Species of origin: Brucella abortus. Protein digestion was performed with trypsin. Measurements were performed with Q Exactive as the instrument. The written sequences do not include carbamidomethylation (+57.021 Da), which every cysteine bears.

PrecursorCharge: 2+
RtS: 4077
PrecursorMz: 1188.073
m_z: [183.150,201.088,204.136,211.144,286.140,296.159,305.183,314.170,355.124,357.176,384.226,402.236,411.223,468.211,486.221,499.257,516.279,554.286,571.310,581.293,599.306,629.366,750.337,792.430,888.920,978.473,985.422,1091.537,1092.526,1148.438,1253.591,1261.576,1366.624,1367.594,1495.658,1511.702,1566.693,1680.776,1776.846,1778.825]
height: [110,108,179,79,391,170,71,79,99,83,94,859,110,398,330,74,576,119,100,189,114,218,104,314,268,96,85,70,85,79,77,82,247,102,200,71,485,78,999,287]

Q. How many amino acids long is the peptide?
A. 21 amino acid residues.

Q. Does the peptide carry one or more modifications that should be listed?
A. None.

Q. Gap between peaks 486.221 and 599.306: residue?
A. The two peaks differ by 113.085; this matches leucine or isoleucine (L/I), residue mass 113.084.

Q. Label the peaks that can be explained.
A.
1776.846 → y15+
402.236 → y4+
516.279 → y5+
1566.693 → y13+
468.211 → b5-H2O+
286.140 → int(LGD)
486.221 → b5+
792.430 → y7+
888.920 → y15++
1366.624 → y11+
629.366 → y6+
1495.658 → y12+
581.293 → b6-H2O+
204.136 → y2+
296.159 → b3-H2O+
599.306 → b6+
183.150 → int(LP-CO)
411.223 → int(PIAE)
201.088 → b2+
571.310 → a6+
384.226 → y4-H2O+
357.176 → int(ALGD)
211.144 → int(LP)
314.170 → b3+
499.257 → y5-NH3+
305.183 → y3+

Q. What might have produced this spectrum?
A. EALGDLPIAENCNWYINPTGK
P(correct): 0.99

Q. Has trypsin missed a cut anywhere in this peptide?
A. None present.